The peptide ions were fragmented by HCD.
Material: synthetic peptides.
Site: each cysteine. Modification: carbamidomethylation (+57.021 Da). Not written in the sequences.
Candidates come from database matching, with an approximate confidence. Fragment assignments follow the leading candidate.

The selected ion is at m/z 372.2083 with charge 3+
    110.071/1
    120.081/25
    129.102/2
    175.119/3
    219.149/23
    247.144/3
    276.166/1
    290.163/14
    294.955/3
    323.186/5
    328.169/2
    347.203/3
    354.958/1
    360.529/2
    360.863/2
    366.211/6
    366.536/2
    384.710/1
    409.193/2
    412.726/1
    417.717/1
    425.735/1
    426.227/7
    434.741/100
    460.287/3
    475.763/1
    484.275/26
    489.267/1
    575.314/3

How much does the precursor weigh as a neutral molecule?
(m/z − 1.00728) × 3 = 1113.603 Da.

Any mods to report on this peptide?
No, none to report.

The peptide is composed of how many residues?
9 residues long.

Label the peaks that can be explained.
175.119 -> y1+ +R, 276.166 -> y2+ +T, 347.203 -> y3+ +A, 460.287 -> y4+ +L, 575.314 -> y5+ +D, 366.211 -> y6++ +R, 434.741 -> y7++ +H, 290.163 -> y7+++, 484.275 -> y8++ +V, 323.186 -> y8+++, 247.144 -> b2+ +FV, 328.169 -> b5++ +HRD, 384.710 -> b6++ +L, 425.735 -> y7-H2O++, 426.227 -> y7-NH3++, 475.763 -> y8-NH3++, 219.149 -> a2+, 366.536 -> precursor-NH3+++, 409.193 -> internal-HRD, 110.071 -> immonium H, 120.081 -> immonium F

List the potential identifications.
FVHRDLATR
Confidence: 0.99